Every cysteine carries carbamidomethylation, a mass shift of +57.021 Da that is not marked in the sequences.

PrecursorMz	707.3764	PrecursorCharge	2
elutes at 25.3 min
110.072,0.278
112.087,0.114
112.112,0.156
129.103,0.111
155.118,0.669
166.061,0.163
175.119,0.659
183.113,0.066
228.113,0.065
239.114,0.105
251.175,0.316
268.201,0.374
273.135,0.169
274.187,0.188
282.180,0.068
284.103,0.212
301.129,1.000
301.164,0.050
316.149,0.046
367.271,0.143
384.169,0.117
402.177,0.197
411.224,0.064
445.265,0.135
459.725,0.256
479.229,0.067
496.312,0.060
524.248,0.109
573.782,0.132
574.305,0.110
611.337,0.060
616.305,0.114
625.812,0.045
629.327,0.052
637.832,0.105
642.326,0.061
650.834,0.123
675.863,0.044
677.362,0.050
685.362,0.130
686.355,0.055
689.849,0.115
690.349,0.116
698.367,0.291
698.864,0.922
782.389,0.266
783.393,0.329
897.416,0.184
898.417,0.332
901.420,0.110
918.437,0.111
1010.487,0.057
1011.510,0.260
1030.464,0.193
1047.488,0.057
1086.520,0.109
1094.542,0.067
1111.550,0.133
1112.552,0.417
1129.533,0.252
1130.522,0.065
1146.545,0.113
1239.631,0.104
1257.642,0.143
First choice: [Delta:H(2)C(2)]-IKVENTEENRR
Est. probability: 80%
Neutral mass: 1412.738 Da
Ions assigned: [(175.119, "y1"), (445.265, "y3"), (574.305, "y4"), (918.437, "y7"), (459.725, "y7^2+"), (1047.488, "y8"), (524.248, "y8^2+"), (1146.545, "y9"), (573.782, "y9^2+"), (637.832, "y10^2+"), (268.201, "b2"), (367.271, "b3"), (496.312, "b4"), (1239.631, "b10"), (901.420, "y7-NH3"), (1030.464, "y8-NH3"), (1129.533, "y9-NH3"), (1257.642, "y10-NH3"), (251.175, "b2-NH3"), (112.112, "a1"), (698.367, "parent-H2O^2+"), (698.864, "parent-NH3^2+"), (112.087, "imm R-NH3")]

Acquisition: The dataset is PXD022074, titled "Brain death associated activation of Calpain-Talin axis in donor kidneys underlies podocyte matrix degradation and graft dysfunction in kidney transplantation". This sample is of Homo sapiens origin. The sample: run type: fraction series; material: kidney cortex biopsy, pooled; fraction: gel slice 16. The protein sample was treated with trypsin for digestion. Analysis was carried out on Q Exactive HF.